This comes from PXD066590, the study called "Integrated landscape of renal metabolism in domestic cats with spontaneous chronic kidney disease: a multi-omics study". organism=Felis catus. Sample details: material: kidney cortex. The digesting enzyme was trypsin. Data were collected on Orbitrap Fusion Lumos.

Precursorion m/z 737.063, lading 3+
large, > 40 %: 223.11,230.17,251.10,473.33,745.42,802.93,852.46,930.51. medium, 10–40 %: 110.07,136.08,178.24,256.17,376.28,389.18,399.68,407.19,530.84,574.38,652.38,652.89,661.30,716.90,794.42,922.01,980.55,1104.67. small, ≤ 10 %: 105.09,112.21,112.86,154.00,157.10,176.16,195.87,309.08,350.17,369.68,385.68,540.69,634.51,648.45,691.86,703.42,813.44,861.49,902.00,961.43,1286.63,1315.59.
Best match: SYVGVVDGENEK(tmt)ETPK(tmt)
Assignment confidence: confident, 99%
Other possibilities: n/a
Molecular formula: C91[13C]8H159N21[15N]2O33
Theoretical neutral mass: 2208.1680 Da
Bonds covered: 13 of 15
Protein: Villin-1 (VIL1, A0ABI7YPH3)
Species: Felis catus
Observed mass: 2208.167 Da
Assignments: 136.08: immonium Y, 157.10: int VG, 223.11: a2, 230.17: whole tag, 251.10: b2, 256.17: int VGV, 350.17: b3, 376.28: y1, 389.18: b4-H2O, 407.19: b4, 473.33: y2, 530.84: y5(2+), 574.38: y3, 652.38: y7(2+), 652.89: y7(2+) isotope, 703.42: y4, 716.90: y8(2+), 745.42: y9(2+), 794.42: y10-NH3(2+), 802.93: y10(2+), 852.46: y11(2+), 902.00: y12(2+), 930.51: y13(2+)